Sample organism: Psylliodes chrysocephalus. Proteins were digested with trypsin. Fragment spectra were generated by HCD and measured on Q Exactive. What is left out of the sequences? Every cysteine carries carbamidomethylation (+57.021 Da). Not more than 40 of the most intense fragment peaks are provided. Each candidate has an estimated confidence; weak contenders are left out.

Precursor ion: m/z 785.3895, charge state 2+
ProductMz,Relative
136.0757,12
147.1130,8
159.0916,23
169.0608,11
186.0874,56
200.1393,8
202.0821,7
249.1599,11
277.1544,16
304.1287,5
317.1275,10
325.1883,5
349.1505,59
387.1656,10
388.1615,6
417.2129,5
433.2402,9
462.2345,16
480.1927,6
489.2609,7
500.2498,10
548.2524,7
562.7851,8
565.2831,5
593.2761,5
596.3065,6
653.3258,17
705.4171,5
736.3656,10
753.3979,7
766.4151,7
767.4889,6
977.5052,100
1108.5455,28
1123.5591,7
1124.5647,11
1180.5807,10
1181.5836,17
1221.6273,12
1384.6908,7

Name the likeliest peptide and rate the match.
1. GQYLMPNIGYGSAAK, 0.99

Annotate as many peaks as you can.
136.0757 [immonium Y], 147.1130 [y1], 169.0608 [b2-NH3], 186.0874 [b2], 200.1393 [y2-H2O], 249.1599 [internal YL-CO], 277.1544 [internal YL], 325.1883 [internal PNI], 349.1505 [b3], 433.2402 [y5], 462.2345 [b4], 489.2609 [y10²⁺], 565.2831 [a5], 593.2761 [b5], 596.3065 [y6], 653.3258 [y7], 766.4151 [y8], 977.5052 [y10], 1108.5455 [y11], 1221.6273 [y12], 1384.6908 [y13]